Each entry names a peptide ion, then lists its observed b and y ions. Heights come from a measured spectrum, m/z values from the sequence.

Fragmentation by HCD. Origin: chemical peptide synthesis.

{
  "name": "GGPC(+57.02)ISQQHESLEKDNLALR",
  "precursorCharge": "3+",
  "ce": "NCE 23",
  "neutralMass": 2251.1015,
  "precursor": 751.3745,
  "ions": [[115.050, 1, "b(2)"], [175.119, 4, "y(1)"], [212.103, 3, "b(3)"], [359.240, 2, "y(3)"], [372.134, 16, "b(4)"], [415.248, 5, "y(7)(2+)"], [472.324, 1, "y(4)"], [479.769, 2, "y(8)(2+)"], [485.218, 26, "b(5)"], [536.311, 3, "y(9)(2+)"], [572.250, 3, "b(6)"], [579.828, 9, "y(10)(2+)"], [586.367, 3, "y(5)"], [644.349, 8, "y(11)(2+)"], [647.796, 2, "b(12)(2+)"], [700.308, 2, "b(7)"], [701.394, 8, "y(6)"], [712.317, 4, "b(13)(2+)"], [712.878, 16, "y(12)(2+)"], [776.365, 5, "b(14)(2+)"], [776.908, 13, "y(13)(2+)"], [828.367, 2, "b(8)"], [829.489, 3, "y(7)"], [833.878, 3, "b(15)(2+)"], [840.937, 12, "y(14)(2+)"], [884.453, 100, "y(15)(2+)"], [940.995, 30, "y(16)(2+)"], [947.442, 2, "b(17)(2+)"], [958.532, 4, "y(8)"], [965.426, 2, "b(9)"], [1021.010, 12, "y(17)(2+)"], [1094.468, 3, "b(10)"]]
}

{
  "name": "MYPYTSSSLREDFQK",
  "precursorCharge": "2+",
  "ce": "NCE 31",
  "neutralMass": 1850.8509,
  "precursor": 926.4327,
  "ions": [[147.113, 6, "y(1)"], [275.171, 2, "y(2)"], [295.111, 12, "b(2)"], [392.164, 3, "b(3)"], [422.240, 8, "y(3)"], [649.323, 4, "y(11)(2+)"], [666.309, 3, "y(5)"], [730.854, 5, "y(12)(2+)"], [779.381, 100, "y(13)(2+)"], [822.410, 5, "y(6)"], [860.912, 8, "y(14)(2+)"], [935.495, 2, "y(7)"], [1022.527, 3, "y(8)"], [1109.559, 7, "y(9)"], [1186.556, 2, "b(10)"], [1196.591, 11, "y(10)"], [1297.638, 20, "y(11)"], [1460.702, 8, "y(12)"], [1557.754, 19, "y(13)"]]
}

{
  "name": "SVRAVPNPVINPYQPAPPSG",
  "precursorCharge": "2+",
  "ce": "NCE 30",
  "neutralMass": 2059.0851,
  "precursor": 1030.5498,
  "ions": [[163.071, 1, "y(2)"], [260.124, 11, "y(3)"], [343.209, 1, "b(3)"], [357.177, 100, "y(4)"], [414.246, 1, "b(4)"], [428.214, 1, "y(5)"], [513.314, 5, "b(5)"], [517.311, 1, "b(10)(2+)"], [525.267, 13, "y(6)"], [574.333, 1, "b(11)(2+)"], [610.367, 1, "b(6)"], [622.859, 1, "b(12)(2+)"], [653.325, 2, "y(7)"], [704.391, 1, "b(13)(2+)"], [724.410, 4, "b(7)"], [768.420, 1, "b(14)(2+)"], [816.946, 1, "b(15)(2+)"], [852.465, 1, "b(16)(2+)"], [913.441, 3, "y(9)"], [920.531, 3, "b(9)"], [1027.484, 2, "y(10)"], [1033.615, 9, "b(10)"], [1147.658, 11, "b(11)"], [1244.711, 1, "b(12)"], [1407.774, 3, "b(13)"], [1535.833, 14, "b(14)"], [1703.923, 15, "b(16)"]]
}

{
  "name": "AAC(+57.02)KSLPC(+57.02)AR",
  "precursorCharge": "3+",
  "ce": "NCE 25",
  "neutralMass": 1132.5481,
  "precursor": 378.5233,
  "ions": [[143.081, 15, "b(2)"], [175.119, 4, "y(1)"], [246.156, 8, "y(2)"], [252.123, 54, "y(4)(2+)"], [259.623, 1, "b(5)(2+)"], [303.112, 5, "b(3)"], [308.665, 1, "y(5)(2+)"], [316.165, 1, "b(6)(2+)"], [364.692, 1, "b(7)(2+)"], [406.187, 27, "y(3)"], [416.229, 8, "y(7)(2+)"], [431.207, 5, "b(4)"], [496.244, 41, "y(8)(2+)"], [503.239, 100, "y(4)"], [518.239, 11, "b(5)"], [531.763, 18, "y(9)(2+)"], [616.324, 6, "y(5)"], [631.323, 6, "b(6)"], [703.356, 27, "y(6)"], [831.451, 4, "y(7)"]]
}

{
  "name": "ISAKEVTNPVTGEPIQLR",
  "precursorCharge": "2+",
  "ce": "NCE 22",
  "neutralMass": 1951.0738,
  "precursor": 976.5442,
  "ions": [[175.119, 11, "y(1)"], [288.203, 4, "y(2)"], [400.255, 8, "b(4)"], [416.262, 8, "y(3)"], [529.298, 16, "b(5)"], [626.398, 41, "y(5)"], [628.366, 32, "b(6)"], [729.414, 21, "b(7)"], [755.441, 5, "y(6)"], [812.462, 21, "y(7)"], [840.968, 10, "y(15)(2+)"], [843.457, 45, "b(8)"], [876.486, 14, "y(16)(2+)"], [913.510, 19, "y(8)"], [920.002, 9, "y(17)(2+)"], [940.510, 5, "b(9)"], [1012.579, 5, "y(9)"], [1039.578, 12, "b(10)"], [1109.631, 100, "y(10)"], [1140.626, 7, "b(11)"], [1223.674, 28, "y(11)"], [1324.722, 43, "y(12)"], [1326.690, 23, "b(13)"], [1423.790, 12, "y(13)"], [1536.827, 4, "b(15)"], [1552.833, 16, "y(14)"], [1664.885, 4, "b(16)"], [1777.969, 3, "b(17)"]]
}

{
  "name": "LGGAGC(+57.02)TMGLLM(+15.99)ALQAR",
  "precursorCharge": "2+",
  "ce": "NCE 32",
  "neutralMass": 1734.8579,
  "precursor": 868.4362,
  "ions": [[171.113, 11, "b(2)"], [175.119, 29, "y(1)"], [228.134, 42, "b(3)"], [246.156, 26, "y(2)"], [299.171, 14, "b(4)"], [356.193, 11, "b(5)"], [374.215, 47, "y(3)"], [487.299, 23, "y(4)"], [516.224, 7, "b(6)"], [558.336, 43, "y(5)"], [560.304, 2, "y(10)(2+)"], [690.843, 3, "y(12)(2+)"], [705.371, 42, "y(6)"], [719.354, 5, "y(13)(2+)"], [748.312, 4, "b(8)"], [811.894, 2, "y(16)(2+)"], [818.455, 59, "y(7)"], [918.417, 7, "b(10)"], [931.539, 21, "y(8)"], [988.561, 100, "y(9)"], [1119.601, 59, "y(10)"], [1220.649, 50, "y(11)"], [1380.680, 12, "y(12)"], [1437.701, 29, "y(13)"], [1508.738, 2, "y(14)"]]
}